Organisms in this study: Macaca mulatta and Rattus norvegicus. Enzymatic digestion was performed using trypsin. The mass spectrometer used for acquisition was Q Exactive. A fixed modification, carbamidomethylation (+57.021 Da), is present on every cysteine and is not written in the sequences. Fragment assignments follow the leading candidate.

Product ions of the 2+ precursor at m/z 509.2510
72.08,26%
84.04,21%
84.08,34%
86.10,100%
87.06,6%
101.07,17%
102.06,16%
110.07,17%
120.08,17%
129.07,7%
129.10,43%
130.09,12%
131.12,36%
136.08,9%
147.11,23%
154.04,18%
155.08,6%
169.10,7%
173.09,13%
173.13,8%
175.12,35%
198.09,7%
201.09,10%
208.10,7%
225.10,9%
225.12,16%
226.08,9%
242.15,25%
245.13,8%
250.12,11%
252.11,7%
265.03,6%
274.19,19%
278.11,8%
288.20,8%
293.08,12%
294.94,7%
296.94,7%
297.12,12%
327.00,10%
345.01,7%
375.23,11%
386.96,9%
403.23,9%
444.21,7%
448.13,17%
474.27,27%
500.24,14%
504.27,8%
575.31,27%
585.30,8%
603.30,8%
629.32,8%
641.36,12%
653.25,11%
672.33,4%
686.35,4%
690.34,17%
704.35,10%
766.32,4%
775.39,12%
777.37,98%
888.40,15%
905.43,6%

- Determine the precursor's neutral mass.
  That works out to 1016.487 Da: (m/z − 1.00728) × 2.

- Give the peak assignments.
  86.10: imm(L/I), 175.12: y1, 575.31: y5, 84.04: imm(E-H2O), 101.07: a1, 102.06: imm(E), 500.24: precursor-H2O(2+), 297.12: b3-NH3, 775.39: y7, 375.23: y3, 704.35: y6, 225.10: b2-H2O, 226.08: b2-NH3, 504.27: y4, 288.20: y2, 87.06: imm(N), 686.35: y6-H2O

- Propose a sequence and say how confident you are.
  {"QNAEAESIR": "high"}